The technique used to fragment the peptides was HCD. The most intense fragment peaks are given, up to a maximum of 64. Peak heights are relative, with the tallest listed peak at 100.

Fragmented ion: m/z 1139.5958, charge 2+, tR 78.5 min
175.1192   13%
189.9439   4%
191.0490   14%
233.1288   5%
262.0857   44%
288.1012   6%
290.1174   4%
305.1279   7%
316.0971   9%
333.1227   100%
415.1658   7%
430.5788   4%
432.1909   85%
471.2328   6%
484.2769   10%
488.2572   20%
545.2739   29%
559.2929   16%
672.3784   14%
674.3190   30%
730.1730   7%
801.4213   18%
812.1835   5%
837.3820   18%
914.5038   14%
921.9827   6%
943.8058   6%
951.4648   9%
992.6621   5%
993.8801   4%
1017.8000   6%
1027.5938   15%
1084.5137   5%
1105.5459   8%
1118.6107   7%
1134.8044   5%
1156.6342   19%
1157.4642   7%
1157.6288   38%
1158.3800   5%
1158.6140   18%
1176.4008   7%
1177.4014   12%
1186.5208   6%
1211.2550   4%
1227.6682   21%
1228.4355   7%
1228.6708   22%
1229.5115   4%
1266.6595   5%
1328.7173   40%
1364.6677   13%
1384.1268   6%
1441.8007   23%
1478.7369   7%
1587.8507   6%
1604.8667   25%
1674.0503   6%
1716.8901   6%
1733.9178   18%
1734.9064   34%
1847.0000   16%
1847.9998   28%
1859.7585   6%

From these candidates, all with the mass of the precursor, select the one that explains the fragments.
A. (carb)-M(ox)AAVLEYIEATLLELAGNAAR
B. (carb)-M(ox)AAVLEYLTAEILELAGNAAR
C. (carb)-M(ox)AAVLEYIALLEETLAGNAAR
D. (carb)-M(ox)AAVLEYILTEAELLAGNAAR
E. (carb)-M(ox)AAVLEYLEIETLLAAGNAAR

(carb)-M(ox)AAVLEYLTAEILELAGNAAR, choice B.

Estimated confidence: 0.99
Fragment annotation: y1 (175.1192), b1 (191.0490), b2 (262.0857), a3 (305.1279), b3 (333.1227), b4 (432.1909), y5-NH3 (471.2328), y5 (488.2572), b5 (545.2739), y6 (559.2929), y7 (672.3784), b6 (674.3190), y8 (801.4213), b7 (837.3820), y9 (914.5038), y10 (1027.5938), y11 (1156.6342), y12 (1227.6682), y12 M+1 (1228.6708), y13 (1328.7173), b12 (1364.6677), y14 (1441.8007), y15-NH3 (1587.8507), y15 (1604.8667), y16-NH3 (1716.8901), y16 (1733.9178), y16 M+1 (1734.9064), y17 (1847.0000), y17 M+1 (1847.9998)